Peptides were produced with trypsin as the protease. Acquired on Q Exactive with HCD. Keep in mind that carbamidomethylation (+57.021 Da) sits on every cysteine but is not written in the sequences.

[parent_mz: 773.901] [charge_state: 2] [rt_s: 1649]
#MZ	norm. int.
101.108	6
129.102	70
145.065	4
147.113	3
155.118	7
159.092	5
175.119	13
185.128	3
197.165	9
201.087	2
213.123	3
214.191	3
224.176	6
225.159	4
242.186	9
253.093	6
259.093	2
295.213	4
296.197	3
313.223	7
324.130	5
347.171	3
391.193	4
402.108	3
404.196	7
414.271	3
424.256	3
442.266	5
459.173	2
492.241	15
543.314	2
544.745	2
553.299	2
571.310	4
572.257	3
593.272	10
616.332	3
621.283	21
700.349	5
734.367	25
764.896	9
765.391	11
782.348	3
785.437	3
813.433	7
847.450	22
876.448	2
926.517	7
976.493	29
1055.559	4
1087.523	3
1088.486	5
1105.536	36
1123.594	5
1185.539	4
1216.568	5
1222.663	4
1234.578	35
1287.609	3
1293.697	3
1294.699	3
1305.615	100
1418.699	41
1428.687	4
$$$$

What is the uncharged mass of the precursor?
1545.787 Da; that is (m/z − 1.00728) times 2.

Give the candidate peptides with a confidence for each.
KLAEQ[+0.9840]ELIETSER - 0.99

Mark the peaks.
  175.119 y1
  391.193 y3
  492.241 y4
  621.283 y5
  734.367 y6
  847.450 y7
  976.493 y8
  1105.536 y9
  1234.578 y10
  1305.615 y11
  1418.699 y12
  242.186 b2
  313.223 b3
  442.266 b4
  571.310 b5
  700.349 b6
  813.433 b7
  926.517 b8
  1055.559 b9
  1087.523 y9-H2O
  1216.568 y10-H2O
  1287.609 y11-H2O
  224.176 b2-H2O
  225.159 b2-NH3
  295.213 b3-H2O
  296.197 b3-NH3
  424.256 b4-H2O
  553.299 b5-H2O
  101.108 a1
  214.191 a2
  414.271 a4
  543.314 a5
  785.437 a7
  764.896 precursor-H2O^2+
  765.391 precursor-NH3^2+
  185.128 LA internal
  201.087 AE internal
  259.093 EQ[+0.9840] internal
  459.173 AEQ[+0.9840]E internal

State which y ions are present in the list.
y1, y3, y4, y5, y6, y7, y8, y9, y10, y11 and y12.

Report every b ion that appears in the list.
b2, b3, b4, b5, b6, b7, b8 and b9.